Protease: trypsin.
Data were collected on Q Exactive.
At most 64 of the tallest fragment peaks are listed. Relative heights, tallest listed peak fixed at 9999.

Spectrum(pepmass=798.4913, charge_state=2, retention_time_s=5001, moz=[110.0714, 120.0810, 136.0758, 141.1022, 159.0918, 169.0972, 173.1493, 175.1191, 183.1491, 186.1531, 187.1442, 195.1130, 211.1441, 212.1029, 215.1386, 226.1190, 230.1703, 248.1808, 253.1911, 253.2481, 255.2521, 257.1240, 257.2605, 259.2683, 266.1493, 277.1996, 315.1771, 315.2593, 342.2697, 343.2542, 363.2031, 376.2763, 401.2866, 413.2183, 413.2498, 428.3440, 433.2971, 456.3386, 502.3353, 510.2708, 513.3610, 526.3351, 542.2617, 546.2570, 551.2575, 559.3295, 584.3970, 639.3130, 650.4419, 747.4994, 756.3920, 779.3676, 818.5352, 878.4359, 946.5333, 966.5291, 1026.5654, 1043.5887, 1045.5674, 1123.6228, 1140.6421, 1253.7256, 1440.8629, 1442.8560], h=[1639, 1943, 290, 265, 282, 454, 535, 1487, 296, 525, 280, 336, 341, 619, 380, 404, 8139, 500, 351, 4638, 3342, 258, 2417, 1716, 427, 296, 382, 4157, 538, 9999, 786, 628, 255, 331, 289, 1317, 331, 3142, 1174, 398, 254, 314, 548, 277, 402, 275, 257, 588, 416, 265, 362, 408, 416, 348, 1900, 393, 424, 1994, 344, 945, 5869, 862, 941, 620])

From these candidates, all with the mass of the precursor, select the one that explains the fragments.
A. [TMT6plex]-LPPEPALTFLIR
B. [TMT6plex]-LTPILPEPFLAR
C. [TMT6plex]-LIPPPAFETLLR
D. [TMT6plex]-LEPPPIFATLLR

[TMT6plex]-LIPPPAFETLLR, choice C. The matched b and y ions number 4 for A, 3 for B, 12 for C and 5 for D.

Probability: 0.99
Labelled peaks: 175.1191 [y1], 401.2866 [y3], 502.3353 [y4], 946.5333 [y8], 1043.5887 [y9], 1140.6421 [y10], 1253.7256 [y11], 343.2542 [b1], 456.3386 [b2], 650.4419 [b4], 747.4994 [b5], 818.5352 [b6], 1026.5654 [y9-NH3], 1123.6228 [y10-NH3], 315.2593 [a1], 428.3440 [a2], 141.1022 [int(PA-CO)], 169.0972 [int(PA)], 183.1491 [int(IP-CO)], 187.1442 [int(TL-CO)], 195.1130 [int(PP)], 211.1441 [int(IP)], 215.1386 [int(TL)], 266.1493 [int(PPA)], 363.2031 [int(PPPA)], 413.2183 [int(PPAF)], 510.2708 [int(PPPAF)], 542.2617 [int(PPAFE)], 546.2570 [int(PAFET)], 639.3130 [int(PPPAFE)], 120.0810 [imm. F], 230.1703 [intact tag]